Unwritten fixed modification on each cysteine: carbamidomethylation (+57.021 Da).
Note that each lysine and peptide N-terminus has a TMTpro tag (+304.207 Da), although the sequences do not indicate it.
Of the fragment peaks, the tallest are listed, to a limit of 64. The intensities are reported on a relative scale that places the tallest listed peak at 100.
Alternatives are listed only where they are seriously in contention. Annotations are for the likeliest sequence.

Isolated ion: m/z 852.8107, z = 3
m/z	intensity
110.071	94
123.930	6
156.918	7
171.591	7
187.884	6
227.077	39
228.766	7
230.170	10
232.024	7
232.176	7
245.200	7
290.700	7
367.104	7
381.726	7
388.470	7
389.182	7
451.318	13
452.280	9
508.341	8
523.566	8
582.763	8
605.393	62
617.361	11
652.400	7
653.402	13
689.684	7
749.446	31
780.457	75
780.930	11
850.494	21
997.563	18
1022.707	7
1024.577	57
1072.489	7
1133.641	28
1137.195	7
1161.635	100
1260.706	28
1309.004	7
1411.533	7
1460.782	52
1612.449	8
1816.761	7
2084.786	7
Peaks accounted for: 451.318 = y1 +K; 508.341 = y2 +G; 605.393 = y3 +P; 749.446 = y5 +GS; 850.494 = y6 +T; 997.563 = y7 +F; 452.280 = b1 +F; 652.400 = b3 +LS; 780.457 = b4 +Q; 1024.577 = b6 +PF; 1161.635 = b7 +H; 1260.706 = b8 +V; 1460.782 = b10 +AE; 1133.641 = a7; 110.071 = imm. H
Match: FLSQPFHVAEVFTGSPGK, very high
PTMs: only the fixed ones | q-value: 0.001 | Neutral mass: 2555.410 Da

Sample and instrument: Digested with trypsin. Which instrument? Orbitrap Exploris 480. The software merged each recognised isotope cluster into one peak at charge 1.